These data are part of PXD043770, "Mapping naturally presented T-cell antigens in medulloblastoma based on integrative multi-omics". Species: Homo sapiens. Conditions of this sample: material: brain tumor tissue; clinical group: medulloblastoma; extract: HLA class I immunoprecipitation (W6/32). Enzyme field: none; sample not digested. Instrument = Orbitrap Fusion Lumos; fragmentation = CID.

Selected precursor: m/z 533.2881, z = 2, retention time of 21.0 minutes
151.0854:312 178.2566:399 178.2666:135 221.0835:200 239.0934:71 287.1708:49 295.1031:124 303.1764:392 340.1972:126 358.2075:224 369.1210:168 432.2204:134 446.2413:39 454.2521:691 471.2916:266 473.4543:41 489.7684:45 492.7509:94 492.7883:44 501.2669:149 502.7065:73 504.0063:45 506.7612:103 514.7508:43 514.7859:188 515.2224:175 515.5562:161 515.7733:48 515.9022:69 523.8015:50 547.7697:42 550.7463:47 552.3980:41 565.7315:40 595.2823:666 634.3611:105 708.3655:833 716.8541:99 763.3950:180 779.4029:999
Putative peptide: SAKALYEQR
ID confidence: secure, 99%
Calculated mass: 1064.5615 Da; Precursor mass error: +0.2 ppm; Intensity explained: 60%; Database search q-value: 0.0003; Protein match: Epidermal growth factor receptor kinase substrate 8 (EPS8, Q12929); Species: Homo sapiens; Neutral mass: 1064.562 Da
Fragment ions: 287.1708: b3+ | 303.1764: y2+ | 340.1972: b4-H2O+ | 358.2075: b4+ | 432.2204: y3+ | 454.2521: y7++ | 471.2916: b5+ | 489.7684: y8++ | 595.2823: y4+ | 708.3655: y5+ | 763.3950: b7+ | 779.4029: y6+